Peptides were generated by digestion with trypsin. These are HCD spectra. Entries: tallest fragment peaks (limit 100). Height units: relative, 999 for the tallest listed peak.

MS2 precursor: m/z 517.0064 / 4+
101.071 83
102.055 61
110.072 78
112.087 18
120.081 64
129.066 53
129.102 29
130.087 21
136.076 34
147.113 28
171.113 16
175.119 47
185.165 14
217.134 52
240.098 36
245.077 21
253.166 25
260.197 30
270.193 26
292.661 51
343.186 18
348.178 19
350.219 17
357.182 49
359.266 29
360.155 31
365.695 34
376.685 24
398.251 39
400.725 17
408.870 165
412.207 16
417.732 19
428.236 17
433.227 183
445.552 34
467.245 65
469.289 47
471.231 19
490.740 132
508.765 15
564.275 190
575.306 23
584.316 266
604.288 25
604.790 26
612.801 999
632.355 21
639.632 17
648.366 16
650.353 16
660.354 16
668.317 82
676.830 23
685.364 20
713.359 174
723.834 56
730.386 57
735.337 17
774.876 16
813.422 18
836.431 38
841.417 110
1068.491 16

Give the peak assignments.
175.119 y1, 130.087 y3^3, 376.685 y6^2, 433.227 y7^2, 490.740 y8^2, 564.275 y9^2, 612.801 y10^2, 408.870 y10^3, 676.830 y11^2, 270.193 b2, 398.251 b3, 469.289 b4, 584.316 b5, 292.661 b5^2, 713.359 b6, 357.182 b6^2, 841.417 b7, 428.236 y4-NH3, 575.306 y5-NH3, 735.337 y6-NH3, 604.288 y10-NH3^2, 668.317 y11-NH3^2, 253.166 b2-NH3, 348.178 b6-H2O^2, 412.207 b7-H2O^2, 685.364 a6, 813.422 a7, 245.077 int DE, 360.155 int PFD, 471.231 int RQAD, 101.071 Imm-Q, 102.055 Imm-E, 112.087 Imm-R-NH3, 120.081 Imm-F, 604.790 y10-NH3^2 13C

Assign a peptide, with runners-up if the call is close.
LRQADEQPFDLC(+57.02)FGGRR [firm]